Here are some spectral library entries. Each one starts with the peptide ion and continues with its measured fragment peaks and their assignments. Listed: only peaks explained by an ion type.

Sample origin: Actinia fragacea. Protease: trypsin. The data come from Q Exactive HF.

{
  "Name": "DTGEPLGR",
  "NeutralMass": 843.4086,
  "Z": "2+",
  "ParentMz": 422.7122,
  "mz": [102.0551, 159.0759, 175.1184, 187.0707, 189.0864, 199.0707, 217.0812, 221.6417, 232.1397, 256.0918, 345.2231, 425.2484, 442.2757, 571.3172, 628.3387],
  "RelativeIntensity": [619, 558, 818, 1132, 3762, 1522, 1560, 1280, 676, 2201, 453, 709, 9999, 724, 6142],
  "ann": ["immonium E", "int TG", "y1", "int GE", "a2", "b2-H2O", "b2", "y4++", "y2", "b3-H2O", "y3", "y4-NH3", "y4", "y5", "y6"]
}
Confidence: 0.99

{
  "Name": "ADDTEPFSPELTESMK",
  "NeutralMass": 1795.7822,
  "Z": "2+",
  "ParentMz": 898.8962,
  "mz": [120.0805, 129.1021, 147.1124, 187.0711, 199.0706, 213.0867, 217.0814, 217.1329, 227.1024, 231.0966, 245.1273, 302.0974, 314.0963, 332.1075, 332.1595, 365.1845, 385.1340, 403.1436, 467.7281, 514.1742, 532.1882, 595.2744, 633.3031, 657.3038, 671.3358, 708.3525, 934.4501, 1021.4830, 1168.5497, 1247.5874, 1265.6042],
  "RelativeIntensity": [603, 589, 684, 1305, 740, 527, 957, 912, 418, 908, 867, 1505, 1144, 451, 851, 477, 1784, 1566, 449, 1871, 850, 802, 1237, 446, 471, 910, 4450, 2920, 1022, 660, 9999],
  "ann": ["immonium F", "y1-H2O", "y1", "b2", "int DT-H2O", "int TE-H2O", "int DT", "int PF-CO", "int EP", "int TE", "int PF", "b3", "int DDT-H2O", "int DDT", "int PFS", "y3", "b4-H2O", "b4", "y8++", "b5-H2O", "b5", "y5", "y11++", "int PELTES", "int PFSPEL", "y6", "y8", "y9", "y10", "y11-H2O", "y11"]
}
Confidence: 0.99

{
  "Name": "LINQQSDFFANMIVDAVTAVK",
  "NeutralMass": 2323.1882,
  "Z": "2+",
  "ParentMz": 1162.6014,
  "mz": [120.0806, 129.1020, 147.1122, 199.1800, 227.1752, 243.1081, 246.1806, 257.1236, 317.2171, 341.2171, 356.1901, 371.1667, 418.2646, 469.2758, 517.3303, 580.3050, 588.3687, 597.3340, 703.3947, 799.3879, 802.4623, 915.5498, 1046.5881, 1160.6339, 1231.6678, 1378.7388, 1525.8069, 1526.8029, 1640.8228, 1641.8340, 1727.8635],
  "RelativeIntensity": [3391, 2051, 2438, 5307, 4282, 9999, 3452, 1964, 2646, 5483, 2241, 5722, 8158, 5151, 2973, 2059, 5864, 3227, 5366, 1892, 7480, 4653, 3315, 6923, 9262, 8324, 3405, 3911, 2754, 3701, 8007],
  "ann": ["immonium F", "y1-H2O", "y1", "a2", "b2", "int NQ", "y2", "int QQ", "y3", "b3", "int INQ", "int NQQ", "y4", "b4", "y5", "b5-NH3", "y6", "b5", "y7", "b7", "y8", "y9", "y10", "y11", "y12", "y13", "y14", "y14 13C", "y15", "y15 13C", "y16"]
}
Confidence: 0.99

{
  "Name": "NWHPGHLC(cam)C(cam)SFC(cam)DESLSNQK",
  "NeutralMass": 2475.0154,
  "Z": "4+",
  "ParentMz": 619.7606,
  "mz": [101.0711, 102.0551, 110.0713, 120.0807, 129.1020, 133.0428, 147.1124, 159.0913, 173.1281, 201.1228, 245.0764, 258.1436, 273.1338, 275.1703, 276.0634, 389.2127, 438.1878, 459.2177, 476.2450, 589.3287, 616.2448, 625.2529, 676.3605, 836.3111, 836.8121, 920.4280],
  "RelativeIntensity": [1828, 3801, 3960, 9999, 3374, 5102, 2661, 1301, 3545, 1567, 2167, 1799, 1889, 1745, 1809, 1719, 3903, 1285, 8930, 4716, 3464, 3527, 7211, 1322, 1639, 1291],
  "ann": ["immonium Q", "immonium E", "immonium H", "immonium F", "y1-H2O", "immonium C(cam)", "y1", "immonium W", "int SL-CO", "int SL", "int DE", "y2-NH3", "a2", "y2", "int C(cam)D", "y3", "b3", "y4-NH3", "y4", "y5", "b10-H2O++", "b10++", "y6", "b13++", "b13++ 13C", "y8"]
}
Confidence: 0.99

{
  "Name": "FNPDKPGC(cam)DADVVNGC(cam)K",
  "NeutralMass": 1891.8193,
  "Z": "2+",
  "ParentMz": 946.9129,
  "mz": [120.0806, 129.1019, 213.0861, 244.1279, 245.0911, 262.1177, 307.1420, 341.1807, 364.1637, 455.2234, 461.1791, 478.2058, 577.2733, 616.1998, 646.2703, 676.3409, 710.3187, 791.3643, 807.8448, 816.3580, 862.4070, 938.4008, 1217.4764, 1274.5101, 1291.5376],
  "RelativeIntensity": [1648, 3324, 1436, 1249, 472, 3244, 975, 8724, 1471, 468, 473, 2061, 1209, 725, 687, 1018, 1959, 681, 737, 5037, 884, 616, 531, 978, 9999],
  "ann": ["immonium F", "y1-H2O", "int PD", "int DK", "b2-NH3", "b2", "y2", "int PDK", "y3", "int NPDK", "y4-NH3", "y4", "y5", "int PGC(cam)DAD", "y12++", "y6", "y13++", "y7", "y15-NH3++", "y15++", "y8", "parent-NH3++", "b11", "y12-NH3", "y12"]
}
Confidence: 0.99